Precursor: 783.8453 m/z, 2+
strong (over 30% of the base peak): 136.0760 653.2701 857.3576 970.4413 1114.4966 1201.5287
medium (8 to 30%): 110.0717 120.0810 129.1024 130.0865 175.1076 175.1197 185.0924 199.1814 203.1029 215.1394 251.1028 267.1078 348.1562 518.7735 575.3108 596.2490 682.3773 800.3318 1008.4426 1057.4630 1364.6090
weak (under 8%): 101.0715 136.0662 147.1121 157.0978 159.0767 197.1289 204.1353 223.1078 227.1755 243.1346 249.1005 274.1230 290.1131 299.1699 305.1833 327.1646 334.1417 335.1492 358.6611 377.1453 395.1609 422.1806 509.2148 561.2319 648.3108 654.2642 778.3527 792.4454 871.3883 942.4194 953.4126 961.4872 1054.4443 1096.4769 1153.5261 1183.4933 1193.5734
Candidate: TTYSGSLGFGSSSC[Carbamidomethyl]R [firm, 99%]
Chemical formula: C64H99N19O25S
Error: -1.3 ppm
Bonds covered: 13 of 14
Observed mass: 1565.676 Da
Residues whose order the peaks leave open: none
What each peak is: 857.3576 -> y(8) | 136.0760 -> imm(Y) | 1201.5287 -> y(12) | 653.2701 -> y(6) | 1114.4966 -> y(11) | 970.4413 -> y(9) | 800.3318 -> y(7) | 1364.6090 -> y(13) | 203.1029 -> b(2) | 1057.4630 -> y(10) | 348.1562 -> b(3)-H2O | 175.1076 -> a(2) | 175.1197 -> y(1) | 185.0924 -> b(2)-H2O | 251.1028 -> int YS | 120.0810 -> imm(F) | 596.2490 -> y(5) | 223.1078 -> int YS-CO | 509.2148 -> y(4) | 422.1806 -> y(3) | 1096.4769 -> y(11)-H2O | 335.1492 -> y(2) | 953.4126 -> y(9)-NH3

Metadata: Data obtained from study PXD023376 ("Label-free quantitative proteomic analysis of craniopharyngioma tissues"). Biological source: Homo sapiens. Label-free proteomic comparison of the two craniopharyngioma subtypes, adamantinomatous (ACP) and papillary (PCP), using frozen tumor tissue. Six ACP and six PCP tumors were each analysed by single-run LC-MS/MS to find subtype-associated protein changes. Enzyme: trypsin. Recorded with HCD fragmentation (instrument: Q Exactive Plus).